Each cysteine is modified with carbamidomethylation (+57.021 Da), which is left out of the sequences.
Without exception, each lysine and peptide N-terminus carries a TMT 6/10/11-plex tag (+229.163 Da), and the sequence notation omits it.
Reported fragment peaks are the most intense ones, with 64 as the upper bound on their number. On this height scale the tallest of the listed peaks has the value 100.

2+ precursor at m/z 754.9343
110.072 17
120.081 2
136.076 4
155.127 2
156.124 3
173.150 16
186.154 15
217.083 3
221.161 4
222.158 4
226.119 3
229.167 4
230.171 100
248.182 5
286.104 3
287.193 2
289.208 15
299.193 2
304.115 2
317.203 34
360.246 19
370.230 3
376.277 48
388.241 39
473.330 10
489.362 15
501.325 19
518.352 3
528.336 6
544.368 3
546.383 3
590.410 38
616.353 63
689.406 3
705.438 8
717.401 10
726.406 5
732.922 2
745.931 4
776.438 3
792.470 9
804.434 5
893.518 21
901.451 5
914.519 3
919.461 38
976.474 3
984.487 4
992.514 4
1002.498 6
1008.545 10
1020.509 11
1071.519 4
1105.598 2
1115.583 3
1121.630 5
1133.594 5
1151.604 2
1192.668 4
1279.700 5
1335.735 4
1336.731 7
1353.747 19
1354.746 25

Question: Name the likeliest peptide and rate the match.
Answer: SALN[Deamidated]TSDTLK (0.99)

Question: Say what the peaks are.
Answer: tag ion (230.171); b4 (616.353); y1 (376.277); b2 (388.241); b7 (919.461); y3 (590.410); b1 (317.203); y6 (893.518); a2 (360.246); b3 (501.325); y2 (489.362); a1 (289.208); b8 (1020.509); a3 (473.330); y7 (1008.545); b5 (717.401); y5 (792.470); y4 (705.438); b8-H2O (1002.498); b6 (804.434); y8 (1121.630); b9 (1133.594); b7-H2O (901.451); y9 (1192.668); a8 (992.514); precursor-H2O++ (745.931); N[Deamidated]TS-H2O internal (286.104); b2-H2O (370.230); a5 (689.406); b9-H2O (1115.583); N[Deamidated]T internal (217.083); a6 (776.438); N[Deamidated]TS internal (304.115); a9 (1105.598)